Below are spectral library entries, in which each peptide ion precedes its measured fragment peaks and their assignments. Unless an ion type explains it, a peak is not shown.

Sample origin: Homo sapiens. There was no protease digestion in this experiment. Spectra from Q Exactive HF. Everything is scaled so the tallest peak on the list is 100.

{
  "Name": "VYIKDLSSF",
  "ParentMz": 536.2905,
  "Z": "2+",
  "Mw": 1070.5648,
  "peakList": [[84.081, 38, "Imm-K-NH3"], [86.097, 54, "Imm-L/I"], [120.081, 99, "Imm-F"], [136.076, 85, "Imm-Y"], [166.086, 100, "y1"], [235.144, 96, "a2"], [253.118, 49, "y2"], [263.139, 49, "b2"], [357.214, 10, "int IKD"], [444.246, 13, "int KDLS"], [696.354, 23, "y6"], [809.442, 62, "y7"], [972.509, 13, "y8"]]
}
Reliability: firm

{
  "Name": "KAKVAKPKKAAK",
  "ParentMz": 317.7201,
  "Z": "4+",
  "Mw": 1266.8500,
  "peakList": [[129.102, 100, "y1-H2O"], [130.086, 8, "y1-NH3"], [147.113, 10, "y1"], [183.113, 4, "b2-NH3"], [200.139, 15, "b2"], [218.150, 6, "y2"], [289.187, 11, "y3"], [299.208, 3, "int AKV"], [311.207, 3, "b3-NH3"], [321.718, 4, "y6 2+"], [354.249, 5, "int KPK"], [417.282, 4, "y4"], [481.313, 3, "b5-NH3"], [496.323, 3, "int PKKAA"], [498.339, 4, "b5"], [642.430, 15, "y6"], [940.626, 4, "y9"]]
}
Reliability: firm